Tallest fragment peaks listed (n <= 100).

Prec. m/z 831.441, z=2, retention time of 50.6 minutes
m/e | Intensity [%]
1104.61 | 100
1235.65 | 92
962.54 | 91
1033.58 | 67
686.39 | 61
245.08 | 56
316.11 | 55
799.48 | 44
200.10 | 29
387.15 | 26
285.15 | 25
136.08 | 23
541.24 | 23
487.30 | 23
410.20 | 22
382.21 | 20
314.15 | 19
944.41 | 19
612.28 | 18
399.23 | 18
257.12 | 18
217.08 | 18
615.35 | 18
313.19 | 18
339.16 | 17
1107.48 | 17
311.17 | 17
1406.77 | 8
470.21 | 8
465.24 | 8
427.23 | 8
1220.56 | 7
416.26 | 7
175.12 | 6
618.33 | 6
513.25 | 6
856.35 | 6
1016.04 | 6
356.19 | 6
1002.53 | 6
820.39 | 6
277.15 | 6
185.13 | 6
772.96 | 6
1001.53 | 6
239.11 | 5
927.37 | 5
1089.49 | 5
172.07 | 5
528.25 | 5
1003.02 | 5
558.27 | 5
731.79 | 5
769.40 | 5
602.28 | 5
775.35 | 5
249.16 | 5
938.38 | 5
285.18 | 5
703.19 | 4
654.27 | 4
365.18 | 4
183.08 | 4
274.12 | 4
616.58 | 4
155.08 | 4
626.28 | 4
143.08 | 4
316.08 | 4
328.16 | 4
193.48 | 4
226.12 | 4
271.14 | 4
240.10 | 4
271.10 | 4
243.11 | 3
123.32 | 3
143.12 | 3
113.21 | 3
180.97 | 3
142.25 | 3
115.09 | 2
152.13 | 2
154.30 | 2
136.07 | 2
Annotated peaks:
175.12,y1+
416.26,y4+
487.30,y5+
615.35,y6+
686.39,y7+
799.48,y8+
962.54,y9+
1033.58,y10+
1104.61,y11+
1235.65,y12+
618.33,y12++
143.08,b2+
257.12,b3+
314.15,b4+
427.23,b5+
558.27,b6+
399.23,y4-NH3+
239.11,b3-H2O+
240.10,b3-NH3+
410.20,b5-NH3+
541.24,b6-NH3+
612.28,b7-NH3+
115.09,a2+
172.07,NG internal
185.13,LA internal
200.10,AQ internal
243.11,ANG internal
249.16,YL-CO internal
271.14,AQA internal
274.12,MAA internal
277.15,YL internal
285.15,NGL internal
313.19,LAQ internal
328.16,AQAG internal
356.19,ANGL internal
136.08,imm(Y)
Best hit: AANGLMAAYLAQAGLAR
Reliability: very strong, 99%
Formula: C72H120N22O21S | Theoretical neutral mass: 1660.8719 Da | Matched intensity: 65% | Protein: Collectin-11 (COLEC11, Q9BWP8) | Position in protein: 184-200 | Organism: Homo sapiens

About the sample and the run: This sample is of Homo sapiens origin. Method used for fragmentation: HCD.